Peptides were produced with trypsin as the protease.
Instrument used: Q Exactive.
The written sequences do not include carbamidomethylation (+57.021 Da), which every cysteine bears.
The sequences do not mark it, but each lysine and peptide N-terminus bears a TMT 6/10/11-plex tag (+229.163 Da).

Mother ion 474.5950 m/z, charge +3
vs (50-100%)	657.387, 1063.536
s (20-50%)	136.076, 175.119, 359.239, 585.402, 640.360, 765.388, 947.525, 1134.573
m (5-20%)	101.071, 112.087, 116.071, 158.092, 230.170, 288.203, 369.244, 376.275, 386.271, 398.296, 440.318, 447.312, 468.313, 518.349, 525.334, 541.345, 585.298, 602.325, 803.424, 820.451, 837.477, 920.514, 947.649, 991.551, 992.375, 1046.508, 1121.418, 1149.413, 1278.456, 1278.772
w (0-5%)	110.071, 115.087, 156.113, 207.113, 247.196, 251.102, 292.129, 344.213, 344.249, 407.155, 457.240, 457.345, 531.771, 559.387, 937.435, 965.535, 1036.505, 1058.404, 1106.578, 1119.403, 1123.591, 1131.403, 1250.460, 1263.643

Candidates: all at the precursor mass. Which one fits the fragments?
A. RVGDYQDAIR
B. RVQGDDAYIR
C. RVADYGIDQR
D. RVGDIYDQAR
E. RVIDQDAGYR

A
Looking at matched b and y ions, we get 12 for A, 6 for B, 4 for C, 6 for D and 4 for E.

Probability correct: 99%
Explained peaks: 101.071 [Q immonium], 112.087 [R-NH3 immonium], 136.076 [Y immonium], 158.092 [y1-NH3], 175.119 [y1], 230.170 [cleaved tag], 288.203 [y2], 292.129 [internal-YQ], 359.239 [y3], 386.271 [b1], 407.155 [internal-DYQ], 457.240 [y4-NH3], 457.345 [a2], 468.313 [b2-NH3], 525.334 [b3-NH3], 585.298 [y5-NH3], 602.325 [y5], 640.360 [b4-NH3], 657.387 [b4], 765.388 [y6], 803.424 [b5-NH3], 820.451 [b5], 937.435 [y8], 1036.505 [y9], 1046.508 [b7-NH3], 1063.536 [b7], 1106.578 [a8], 1134.573 [b8]